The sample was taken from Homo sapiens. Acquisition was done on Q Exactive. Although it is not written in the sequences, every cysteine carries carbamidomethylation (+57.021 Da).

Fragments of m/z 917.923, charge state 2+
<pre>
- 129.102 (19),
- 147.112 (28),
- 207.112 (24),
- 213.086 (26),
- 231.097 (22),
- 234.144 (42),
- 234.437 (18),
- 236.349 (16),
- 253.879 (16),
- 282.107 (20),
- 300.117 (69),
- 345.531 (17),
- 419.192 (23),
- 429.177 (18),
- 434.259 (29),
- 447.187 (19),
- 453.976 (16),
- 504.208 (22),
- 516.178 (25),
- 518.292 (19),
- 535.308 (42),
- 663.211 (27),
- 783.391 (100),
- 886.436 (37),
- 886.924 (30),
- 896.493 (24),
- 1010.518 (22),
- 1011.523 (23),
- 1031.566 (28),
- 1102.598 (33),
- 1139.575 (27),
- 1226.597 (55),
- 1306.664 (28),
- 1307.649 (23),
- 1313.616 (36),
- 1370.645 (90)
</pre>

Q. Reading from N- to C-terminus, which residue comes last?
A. K = lysine.

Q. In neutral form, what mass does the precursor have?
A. 1833.831 Da, which is the difference m/z − 1.00728 multiplied by 2.

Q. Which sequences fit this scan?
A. ETSFGSSENITM[+15.9949]TSLSK
Conf.: almost certain

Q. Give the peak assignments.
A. 147.112: y1 +K | 234.144: y2 +S | 434.259: y4 +SL | 535.308: y5 +T | 783.391: y7 +TM[+15.9949] | 1010.518: y9 +NI | 1139.575: y10 +E | 1226.597: y11 +S | 1313.616: y12 +S | 1370.645: y13 +G | 231.097: b2 +ET | 129.102: y1-H2O | 518.292: y5-NH3 | 1306.664: y13-CH4SO | 213.086: b2-H2O | 300.117: b3-H2O | 447.187: b4-H2O | 504.208: b5-H2O | 1011.523: y9 iso1 | 1307.649: y13-CH4SO iso1